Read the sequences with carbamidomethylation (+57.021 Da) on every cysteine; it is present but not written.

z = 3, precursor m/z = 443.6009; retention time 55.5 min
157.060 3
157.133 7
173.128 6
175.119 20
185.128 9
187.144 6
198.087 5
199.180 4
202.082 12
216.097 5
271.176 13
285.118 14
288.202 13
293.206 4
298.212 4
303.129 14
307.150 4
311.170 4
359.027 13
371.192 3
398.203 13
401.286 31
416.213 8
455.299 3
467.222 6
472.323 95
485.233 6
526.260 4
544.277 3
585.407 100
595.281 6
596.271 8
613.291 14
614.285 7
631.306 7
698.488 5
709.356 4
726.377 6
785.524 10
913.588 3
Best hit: SNTIQSIIAIIR (prob. 99%)
Modified residues: none
Theoretical neutral mass: 1327.7823 Da
Backbone bonds with an ion: 10 of 11
Order not fixed by the main ion series: S1-N2
Annotated peaks:
int IA-CO: 157.133
y1: 175.119
int IA: 185.128
int NT-H2O: 198.087
b2: 202.082
int NT: 216.097
y2-NH3: 271.176
b3-H2O: 285.118
y2: 288.202
y5++: 293.206
int IIA: 298.212
b3: 303.129
b4-H2O: 398.203
y3: 401.286
b4: 416.213
y4-NH3: 455.299
y4: 472.323
b5-H2O: 526.260
y5: 585.407
b6-H2O: 613.291
b6: 631.306
y6: 698.488
b7-H2O: 726.377
y7: 785.524
y8: 913.588

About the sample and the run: Species sampled: Homo sapiens. Precursor fragmentation: HCD.